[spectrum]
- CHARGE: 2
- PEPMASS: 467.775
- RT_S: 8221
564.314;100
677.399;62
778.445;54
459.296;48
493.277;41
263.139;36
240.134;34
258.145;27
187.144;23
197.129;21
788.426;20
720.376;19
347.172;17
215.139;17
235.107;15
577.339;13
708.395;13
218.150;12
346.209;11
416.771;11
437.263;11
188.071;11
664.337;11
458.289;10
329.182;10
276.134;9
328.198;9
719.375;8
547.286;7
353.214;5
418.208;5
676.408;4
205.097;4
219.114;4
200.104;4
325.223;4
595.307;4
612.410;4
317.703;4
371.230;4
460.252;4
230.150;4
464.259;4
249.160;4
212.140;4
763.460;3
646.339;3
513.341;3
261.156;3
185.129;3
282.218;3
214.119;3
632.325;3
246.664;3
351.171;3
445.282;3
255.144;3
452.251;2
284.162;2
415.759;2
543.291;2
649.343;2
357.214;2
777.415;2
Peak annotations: 564.31 [y5]; 677.40 [y6]; 778.45 [y7]; 493.28 [y4]; 240.13 [b2-H2O]; 258.15 [b2]; 187.14 [TI-CO internal]; 197.13 [TI-H2O internal]; 788.43 [b7]; 347.17 [AFQ internal]; 215.14 [TI internal]; 218.15 [y2]; 346.21 [y3]; 329.18 [y3-NH3]; 276.13 [FQ internal]; 328.20 [y3-H2O]; 547.29 [y5-NH3]; 353.21 [b3-H2O]; 418.21 [AFQA internal]; 219.11 [AF internal]; 200.10 [QA internal]; 371.23 [b3]; 460.25 [IAFQ internal]; 230.15 [a2]; 185.13 [IA internal]
Likeliest peptide: [Carbamyl]-LTIAFQAK (very strong)
Share of listed intensity explained: 64%; Protein: Cold shock domain-containing protein E1 (CSDE1, O75534); Protein positions: 468-475; Observed mass: 933.535 Da

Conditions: The sample analysed here came from Homo sapiens. The sample: run type: fraction series; material: cell lysate tryptic digest; method: 2D SCX-RP UHPLC-MS/MS, long gradients; fraction: SCX flow-through. Proteolysis was carried out with trypsin. Fragmentation method: HCD.